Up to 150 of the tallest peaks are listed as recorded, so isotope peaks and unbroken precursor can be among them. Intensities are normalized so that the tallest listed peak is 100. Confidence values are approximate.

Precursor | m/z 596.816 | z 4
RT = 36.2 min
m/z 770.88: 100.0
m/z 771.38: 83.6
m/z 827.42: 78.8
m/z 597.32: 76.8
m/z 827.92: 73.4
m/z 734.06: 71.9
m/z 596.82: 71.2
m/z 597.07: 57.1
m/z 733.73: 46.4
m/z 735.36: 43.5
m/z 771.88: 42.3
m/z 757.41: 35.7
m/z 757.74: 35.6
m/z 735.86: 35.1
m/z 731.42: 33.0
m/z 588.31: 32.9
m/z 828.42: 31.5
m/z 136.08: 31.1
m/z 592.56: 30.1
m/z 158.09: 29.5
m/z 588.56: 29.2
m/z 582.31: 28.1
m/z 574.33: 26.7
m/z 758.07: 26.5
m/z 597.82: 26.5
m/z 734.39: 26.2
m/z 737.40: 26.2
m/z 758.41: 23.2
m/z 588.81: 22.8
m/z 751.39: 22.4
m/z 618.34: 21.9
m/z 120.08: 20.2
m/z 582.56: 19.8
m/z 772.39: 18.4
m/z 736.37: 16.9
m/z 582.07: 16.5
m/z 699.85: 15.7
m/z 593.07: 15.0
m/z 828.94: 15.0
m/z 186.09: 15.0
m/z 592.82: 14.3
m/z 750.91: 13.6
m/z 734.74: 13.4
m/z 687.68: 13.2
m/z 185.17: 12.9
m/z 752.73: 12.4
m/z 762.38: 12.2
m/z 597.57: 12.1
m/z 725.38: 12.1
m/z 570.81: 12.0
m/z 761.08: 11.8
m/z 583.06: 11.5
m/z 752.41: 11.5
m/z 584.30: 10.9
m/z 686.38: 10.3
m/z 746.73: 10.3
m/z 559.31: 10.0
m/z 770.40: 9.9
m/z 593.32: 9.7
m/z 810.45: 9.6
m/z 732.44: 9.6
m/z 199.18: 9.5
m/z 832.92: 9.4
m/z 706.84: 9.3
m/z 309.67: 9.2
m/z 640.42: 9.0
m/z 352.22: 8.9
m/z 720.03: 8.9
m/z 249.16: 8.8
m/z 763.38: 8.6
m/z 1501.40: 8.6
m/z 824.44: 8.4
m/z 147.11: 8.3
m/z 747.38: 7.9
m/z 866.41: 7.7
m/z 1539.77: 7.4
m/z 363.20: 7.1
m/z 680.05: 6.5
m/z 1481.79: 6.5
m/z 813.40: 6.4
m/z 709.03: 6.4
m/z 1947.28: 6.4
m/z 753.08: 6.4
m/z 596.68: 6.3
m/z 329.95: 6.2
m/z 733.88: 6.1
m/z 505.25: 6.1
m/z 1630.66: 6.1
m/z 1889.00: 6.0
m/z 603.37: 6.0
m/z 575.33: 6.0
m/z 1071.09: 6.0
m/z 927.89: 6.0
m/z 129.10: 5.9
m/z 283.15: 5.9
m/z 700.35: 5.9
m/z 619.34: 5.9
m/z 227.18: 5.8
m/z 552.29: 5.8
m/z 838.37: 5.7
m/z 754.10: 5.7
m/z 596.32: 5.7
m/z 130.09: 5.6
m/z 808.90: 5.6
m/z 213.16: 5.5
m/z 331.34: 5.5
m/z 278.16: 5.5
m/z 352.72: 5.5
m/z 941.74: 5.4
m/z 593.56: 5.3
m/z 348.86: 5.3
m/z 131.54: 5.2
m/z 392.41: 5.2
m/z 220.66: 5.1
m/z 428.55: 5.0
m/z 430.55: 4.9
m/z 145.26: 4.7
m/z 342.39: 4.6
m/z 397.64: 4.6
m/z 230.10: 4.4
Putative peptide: NAYRLILAANRDEFYSRPSK 0.99
Mods: none | Calculated monoisotopic mass: 2383.2397 Da | Bond coverage: 13 of 19 | Order taken from the database: Y3-R4, N10-D12, S16-S19
Fragment matches: y13++ 770.88; y13++ isotope 771.38; y14++ 827.42; p++++ 2nd isotope 597.32; y14++ isotope 827.92; y18+++ isotope 734.06; p++++ 596.82; p++++ isotope 597.07; y18+++ 733.73; y12++ 735.36; y13++ 2nd isotope 771.88; y19+++ 757.41; y19+++ isotope 757.74; y12++ isotope 735.86; b6 731.42; y14++ 2nd isotope 828.42; imm(Y) 136.08; p-NH3++++ 592.56; a2 158.09; y5 574.33; y19+++ 2nd isotope 758.07; y18+++ 2nd isotope 734.39; y6 737.40; y19+++ 3rd isotope 758.41; b5 618.34; imm(F) 120.08; y11++ 699.85; p-NH3++++ 2nd isotope 593.07; b2 186.09; p-NH3++++ isotope 592.82; b13++ 750.91; y13-NH3++ 762.38; p++++ 3rd isotope 597.57; b12++ 686.38; b19+++ 746.73; p-NH3++++ 3rd isotope 593.32; internal LI-CO 199.18; b5++ 309.67; b14++ 824.44; y1 147.11; b4 505.25; y1-H2O 129.10; b5 isotope 619.34; internal LI 227.18; y1-NH3 130.09

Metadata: The material is from Homo sapiens. The protein sample was treated with trypsin for digestion. Peptide fragmentation: HCD.